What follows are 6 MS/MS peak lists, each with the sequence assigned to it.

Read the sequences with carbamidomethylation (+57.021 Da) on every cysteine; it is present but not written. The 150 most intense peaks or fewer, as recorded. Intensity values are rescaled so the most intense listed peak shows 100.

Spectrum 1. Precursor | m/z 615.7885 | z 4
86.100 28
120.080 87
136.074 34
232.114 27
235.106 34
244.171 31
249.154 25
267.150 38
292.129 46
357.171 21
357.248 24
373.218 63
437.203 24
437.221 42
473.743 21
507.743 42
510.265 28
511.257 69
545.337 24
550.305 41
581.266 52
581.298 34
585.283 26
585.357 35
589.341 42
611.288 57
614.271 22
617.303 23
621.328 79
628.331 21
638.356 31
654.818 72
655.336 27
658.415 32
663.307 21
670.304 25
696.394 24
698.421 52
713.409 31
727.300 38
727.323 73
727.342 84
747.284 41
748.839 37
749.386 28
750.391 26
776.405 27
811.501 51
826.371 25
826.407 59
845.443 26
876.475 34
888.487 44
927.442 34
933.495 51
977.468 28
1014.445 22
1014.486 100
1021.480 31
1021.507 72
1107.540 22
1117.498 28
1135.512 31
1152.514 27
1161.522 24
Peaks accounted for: y3 at 373.218, y5 at 670.304, y6 at 727.323, y7 at 826.407, y8 at 927.442, y9 at 1014.486, y9^2+ at 507.743, y10^2+ at 581.266, y11^2+ at 654.818, y13^2+ at 748.839, b4 at 437.221, b5 at 550.305, b6 at 621.328, b7 at 749.386, b10 at 1021.507, b10^2+ at 511.257, b9-18^2+ at 473.743, b11-17 at 1135.512, precursor-18^4+ at 611.288, FS internal at 235.106, immonium F at 120.080, b7 M+1 at 750.391
Call: DALHLAQTNGMFFSTVGCHPTR, 99%
Calculated monoisotopic mass: 2459.1474 Da; Bonds covered: 14 of 21; From protein: Deoxyribonuclease TATDN1 (TATDN1, Q6P1N9); Residues the ladder does not order: D1-H4, T8-N9, C18-H19, P20-R22

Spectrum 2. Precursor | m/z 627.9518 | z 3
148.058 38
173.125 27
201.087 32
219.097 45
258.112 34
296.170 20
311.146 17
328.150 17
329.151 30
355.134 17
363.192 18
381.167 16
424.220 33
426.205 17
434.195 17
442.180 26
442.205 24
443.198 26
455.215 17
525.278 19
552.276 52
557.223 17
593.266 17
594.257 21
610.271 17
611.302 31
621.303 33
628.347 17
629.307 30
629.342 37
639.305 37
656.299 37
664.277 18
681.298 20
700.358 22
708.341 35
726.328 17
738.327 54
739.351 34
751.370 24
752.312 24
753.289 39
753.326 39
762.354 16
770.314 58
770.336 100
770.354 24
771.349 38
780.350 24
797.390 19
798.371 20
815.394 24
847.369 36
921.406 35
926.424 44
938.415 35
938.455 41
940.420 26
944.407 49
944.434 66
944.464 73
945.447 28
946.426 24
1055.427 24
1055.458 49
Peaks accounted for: y1 at 148.058, y2 at 219.097, y8 at 847.369, y9 at 944.434, b3 at 258.112, b4 at 329.151, b5 at 426.205, b7 at 656.299, b8 at 770.336, b10 at 938.415, y2-18 at 201.087, y9-18 at 926.424, b8-18 at 752.312, b10-17 at 921.406, PTE internal at 328.150, PPTQ internal at 424.220, PPTQQ internal at 552.276
Call: AGEAPTENPAPPTQQSSAE, 99%
Calculated monoisotopic mass: 1880.8388 Da; Bonds covered: 9 of 18; From protein: Y-box-binding protein 3 (YBX3, P16989); Residues the ladder does not order: A1-E3, T6-E7, P9-A10, P12-S17

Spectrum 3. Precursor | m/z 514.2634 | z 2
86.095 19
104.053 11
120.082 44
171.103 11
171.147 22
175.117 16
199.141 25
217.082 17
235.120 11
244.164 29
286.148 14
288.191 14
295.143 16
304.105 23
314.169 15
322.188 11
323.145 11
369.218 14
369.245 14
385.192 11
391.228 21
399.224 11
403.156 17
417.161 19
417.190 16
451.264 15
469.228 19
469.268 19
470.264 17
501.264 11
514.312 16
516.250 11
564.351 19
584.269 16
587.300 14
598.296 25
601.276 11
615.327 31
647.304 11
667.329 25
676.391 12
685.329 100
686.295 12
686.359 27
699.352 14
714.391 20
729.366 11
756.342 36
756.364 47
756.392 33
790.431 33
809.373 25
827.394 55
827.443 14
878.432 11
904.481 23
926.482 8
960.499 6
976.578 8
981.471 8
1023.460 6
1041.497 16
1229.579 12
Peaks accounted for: y1 at 175.117, y7 at 756.392, b5 at 598.296, b6 at 685.329, b7 at 756.364, b6-18 at 667.329
Call: DRTPQSAPR, 95%
Calculated monoisotopic mass: 1026.5207 Da; Bonds covered: 5 of 8; From protein: Phosphatidylinositol 3,4,5-trisphosphate-dependent Rac exchanger 2 protein (PREX2, Q70Z35); Residues the ladder does not order: D1-R2, T3-Q5

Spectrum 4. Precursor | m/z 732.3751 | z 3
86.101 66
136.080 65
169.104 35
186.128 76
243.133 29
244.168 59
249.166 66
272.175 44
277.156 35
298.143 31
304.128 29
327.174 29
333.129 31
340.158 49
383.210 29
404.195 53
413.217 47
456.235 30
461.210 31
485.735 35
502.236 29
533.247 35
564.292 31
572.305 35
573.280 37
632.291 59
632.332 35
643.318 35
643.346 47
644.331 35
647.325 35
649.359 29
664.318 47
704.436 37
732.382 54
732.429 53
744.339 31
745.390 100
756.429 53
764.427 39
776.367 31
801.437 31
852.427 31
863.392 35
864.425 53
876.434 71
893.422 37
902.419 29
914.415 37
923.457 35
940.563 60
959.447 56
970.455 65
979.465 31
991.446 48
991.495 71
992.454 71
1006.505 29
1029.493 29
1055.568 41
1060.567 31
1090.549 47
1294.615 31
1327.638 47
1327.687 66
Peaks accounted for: y2 at 244.168, y3 at 404.195, y4 at 533.247, y6 at 745.390, y7 at 876.434, y8 at 991.446, y17^2+ at 991.495, b4 at 413.217, b9 at 1006.505, y13-17^2+ at 776.367
Call: NVQALTHNQVVDMLVECPK, 99%
Calculated monoisotopic mass: 2194.0875 Da; Bonds covered: 9 of 18; From protein: Membrane-associated guanylate kinase, WW and PDZ domain-containing protein 1 (MAGI1, Q96QZ7); Residues the ladder does not order: N1-V2, Q3-A4, L5-Q9, L14-V15, P18-K19

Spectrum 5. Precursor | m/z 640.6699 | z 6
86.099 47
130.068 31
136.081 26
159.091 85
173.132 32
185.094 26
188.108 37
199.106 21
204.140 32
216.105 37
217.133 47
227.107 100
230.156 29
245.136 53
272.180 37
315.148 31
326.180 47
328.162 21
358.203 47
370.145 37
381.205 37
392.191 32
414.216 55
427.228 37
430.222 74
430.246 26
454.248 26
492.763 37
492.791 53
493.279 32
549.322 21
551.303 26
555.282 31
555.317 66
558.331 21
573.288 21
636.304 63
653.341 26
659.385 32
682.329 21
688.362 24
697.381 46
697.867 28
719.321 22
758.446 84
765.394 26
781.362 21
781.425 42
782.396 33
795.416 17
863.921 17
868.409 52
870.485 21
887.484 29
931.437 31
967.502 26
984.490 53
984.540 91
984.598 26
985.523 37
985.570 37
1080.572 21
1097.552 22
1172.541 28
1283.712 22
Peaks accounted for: y2 at 204.140, y4 at 430.222, y5 at 558.331, y6 at 659.385, y7 at 758.446, y8 at 887.484, y9 at 984.540, y9^2+ at 492.763, y10^2+ at 549.322, y11 at 1283.712, y9-17 at 967.502, y12-18^2+ at 697.381, y12-17^2+ at 697.867, b5-18 at 555.282, b15-18^2+ at 863.921, VQW internal at 414.216, PEVTK internal at 555.317, PFLYD internal at 636.304, immonium L/I at 86.099, immonium W at 159.091
Call: NTPFLYDLVMTHALQWPSLTVQWLPEVTKPEGK, 90%
Calculated monoisotopic mass: 3837.9804 Da; Bonds covered: 9 of 32; From protein: Histone-binding protein RBBP7 (RBBP7, Q16576); Residues the ladder does not order: N1-Q22, P30-E31, G32-K33

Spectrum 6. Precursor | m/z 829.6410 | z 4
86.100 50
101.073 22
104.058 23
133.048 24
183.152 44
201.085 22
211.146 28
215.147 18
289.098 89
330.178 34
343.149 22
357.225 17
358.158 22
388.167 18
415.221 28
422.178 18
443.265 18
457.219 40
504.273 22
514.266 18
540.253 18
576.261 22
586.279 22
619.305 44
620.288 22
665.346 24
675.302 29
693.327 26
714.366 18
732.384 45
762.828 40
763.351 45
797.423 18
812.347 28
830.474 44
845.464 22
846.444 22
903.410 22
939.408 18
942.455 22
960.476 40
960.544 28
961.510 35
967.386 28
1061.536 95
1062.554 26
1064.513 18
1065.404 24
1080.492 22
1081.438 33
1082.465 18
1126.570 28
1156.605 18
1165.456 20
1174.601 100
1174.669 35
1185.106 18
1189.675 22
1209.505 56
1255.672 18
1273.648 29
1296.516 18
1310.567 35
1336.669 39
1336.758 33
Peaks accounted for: y4 at 504.273, y5 at 619.305, y6 at 732.384, y7 at 845.464, y8 at 960.476, y9 at 1061.536, y10 at 1174.601, b8 at 967.386, b9 at 1080.492, b10 at 1209.505, b13^2+ at 762.828, y6-18 at 714.366, y10-18 at 1156.605, y11-18 at 1255.672, CQV internal at 388.167, SIDV internal at 415.221
Call: ITNDCPEHLESIDVMCQVLTDLIDEEVK, 90%
Calculated monoisotopic mass: 3314.5356 Da; Bonds covered: 11 of 27; From protein: Lysophospholipase-like protein 1 (LYPLAL1, Q5VWZ2); Residues the ladder does not order: I1-H8, S11-D13, V14-V18, E25-K28

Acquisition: Taxon: Homo sapiens. Cleaved with trypsin. Recorded on TripleTOF 5600.